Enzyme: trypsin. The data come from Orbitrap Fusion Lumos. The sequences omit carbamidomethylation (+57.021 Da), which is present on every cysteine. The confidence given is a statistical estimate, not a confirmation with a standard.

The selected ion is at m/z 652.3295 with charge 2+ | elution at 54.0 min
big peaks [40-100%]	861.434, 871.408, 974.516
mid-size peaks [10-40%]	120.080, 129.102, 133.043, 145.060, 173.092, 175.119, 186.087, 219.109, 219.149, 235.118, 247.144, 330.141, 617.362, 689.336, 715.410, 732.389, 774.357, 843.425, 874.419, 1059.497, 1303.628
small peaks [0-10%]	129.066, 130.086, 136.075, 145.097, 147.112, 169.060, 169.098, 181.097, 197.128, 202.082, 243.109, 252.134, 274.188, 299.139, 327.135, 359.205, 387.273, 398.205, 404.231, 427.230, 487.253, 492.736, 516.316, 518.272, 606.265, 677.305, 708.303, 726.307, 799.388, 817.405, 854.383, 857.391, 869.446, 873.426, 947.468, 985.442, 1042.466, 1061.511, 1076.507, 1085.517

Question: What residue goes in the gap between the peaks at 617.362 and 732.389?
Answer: The match is aspartate (D): gap 115.027, residue mass 115.027.

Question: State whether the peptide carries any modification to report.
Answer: No, there is none to report.

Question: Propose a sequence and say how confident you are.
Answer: SGGQIEDTELVR
Assignment confidence: almost certain

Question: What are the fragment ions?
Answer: 145.06: b2, 175.12: y1, 202.08: b3, 243.11: int. GGQ, 274.19: y2, 330.14: b4, 387.27: y3, 516.32: y4, 617.36: y5, 732.39: y6, 843.43: y7-H2O, 861.43: y7, 974.52: y8

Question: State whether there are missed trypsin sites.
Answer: None present.

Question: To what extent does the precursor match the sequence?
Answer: That is an error of +2.2 ppm, since the calculated m/z is 652.3281.

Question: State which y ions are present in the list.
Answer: y1, y2, y3, y4, y5, y6, y7 and y8.

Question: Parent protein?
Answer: T-complex protein 1 subunit epsilon (g.28449, A0A1B6FG46, Cuerna arida), residues 242 to 253.